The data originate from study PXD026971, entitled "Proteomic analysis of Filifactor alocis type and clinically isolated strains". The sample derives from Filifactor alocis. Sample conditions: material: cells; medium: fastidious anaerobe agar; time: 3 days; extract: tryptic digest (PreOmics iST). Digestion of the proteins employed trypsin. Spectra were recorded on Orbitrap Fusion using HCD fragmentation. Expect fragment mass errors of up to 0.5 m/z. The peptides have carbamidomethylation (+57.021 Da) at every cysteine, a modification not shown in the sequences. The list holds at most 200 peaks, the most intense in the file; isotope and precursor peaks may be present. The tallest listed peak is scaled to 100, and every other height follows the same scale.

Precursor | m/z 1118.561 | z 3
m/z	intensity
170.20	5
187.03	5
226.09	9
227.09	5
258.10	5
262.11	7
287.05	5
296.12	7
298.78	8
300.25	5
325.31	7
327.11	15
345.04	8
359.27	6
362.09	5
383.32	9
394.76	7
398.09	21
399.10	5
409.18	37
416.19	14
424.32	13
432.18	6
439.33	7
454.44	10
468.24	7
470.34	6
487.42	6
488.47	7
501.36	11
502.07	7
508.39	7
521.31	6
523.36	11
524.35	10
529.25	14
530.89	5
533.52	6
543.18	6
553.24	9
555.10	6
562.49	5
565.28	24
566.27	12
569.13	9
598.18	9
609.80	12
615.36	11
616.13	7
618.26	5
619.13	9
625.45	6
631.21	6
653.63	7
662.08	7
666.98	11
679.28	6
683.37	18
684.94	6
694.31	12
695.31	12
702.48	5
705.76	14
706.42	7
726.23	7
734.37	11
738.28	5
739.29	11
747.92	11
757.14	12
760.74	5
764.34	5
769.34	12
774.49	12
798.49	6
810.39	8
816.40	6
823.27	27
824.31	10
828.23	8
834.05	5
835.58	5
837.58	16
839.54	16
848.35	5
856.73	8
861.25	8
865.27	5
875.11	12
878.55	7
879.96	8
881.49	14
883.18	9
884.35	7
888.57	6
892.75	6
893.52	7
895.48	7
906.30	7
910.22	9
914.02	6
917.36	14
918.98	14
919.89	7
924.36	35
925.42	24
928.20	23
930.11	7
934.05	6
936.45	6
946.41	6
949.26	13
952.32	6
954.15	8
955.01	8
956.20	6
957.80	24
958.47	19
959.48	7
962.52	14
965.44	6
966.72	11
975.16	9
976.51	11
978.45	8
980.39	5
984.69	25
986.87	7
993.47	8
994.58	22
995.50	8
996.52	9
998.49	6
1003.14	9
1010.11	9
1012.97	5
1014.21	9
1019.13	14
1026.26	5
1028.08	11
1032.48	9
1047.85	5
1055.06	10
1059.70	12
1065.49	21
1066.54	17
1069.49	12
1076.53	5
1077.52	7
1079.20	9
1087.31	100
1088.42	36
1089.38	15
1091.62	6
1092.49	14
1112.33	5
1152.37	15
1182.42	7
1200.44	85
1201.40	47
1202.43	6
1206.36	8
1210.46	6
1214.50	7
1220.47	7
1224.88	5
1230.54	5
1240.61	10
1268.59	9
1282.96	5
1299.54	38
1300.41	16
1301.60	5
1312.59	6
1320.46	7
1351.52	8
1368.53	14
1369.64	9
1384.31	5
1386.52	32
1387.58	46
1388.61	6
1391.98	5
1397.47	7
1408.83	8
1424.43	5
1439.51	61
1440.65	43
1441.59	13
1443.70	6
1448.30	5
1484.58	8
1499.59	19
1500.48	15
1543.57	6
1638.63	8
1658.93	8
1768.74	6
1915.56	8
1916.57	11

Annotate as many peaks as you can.
  409.18 y3+
  565.28 y5+
  694.31 y6+
  823.27 y7+
  924.36 y8+
  1087.31 y9+
  1200.44 y10+
  1299.54 y11+
  1386.52 y12+
  1499.59 y13+
  957.80 y17++
  993.47 y18++
  226.09 b2+
  424.32 b4+
  523.36 b5+
  683.37 b6+
  881.49 b8+
  994.58 b9+
  1065.49 b10+
  1152.37 b11+
  1439.51 b14+
  769.34 b15++
  928.20 b18++
  1028.08 b20++
  1077.52 b21++
  906.30 y8-H2O+
  1182.42 y10-H2O+
  976.51 b9-H2O+
  918.98 b18-H2O++
  1019.13 b20-H2O++
  1368.53 b13+ or y12-H2O+
  824.31 y7+ 13C
  925.42 y8+ 13C
  995.50 b9+ 13C
  1066.54 b10+ 13C
  1088.42 y9+ 13C
  1201.40 y10+ 13C
  1300.41 y11+ 13C
  1440.65 b14+ 13C
  1500.48 y13+ 13C

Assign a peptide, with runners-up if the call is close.
KPVVVCPTIASTDAPCSALSVLYTEEGVFDK
Match probability: 99%
Runners-up: none close

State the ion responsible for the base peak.
m/z 1087.31 is y9+: the last 9 residues (YTEEGVFDK), charge 1+.

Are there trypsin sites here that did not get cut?
Zero missed sites.

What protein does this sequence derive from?
Glycerol dehydrogenase (HMPREF0389_00676, D6GPQ3), residues 110 to 140.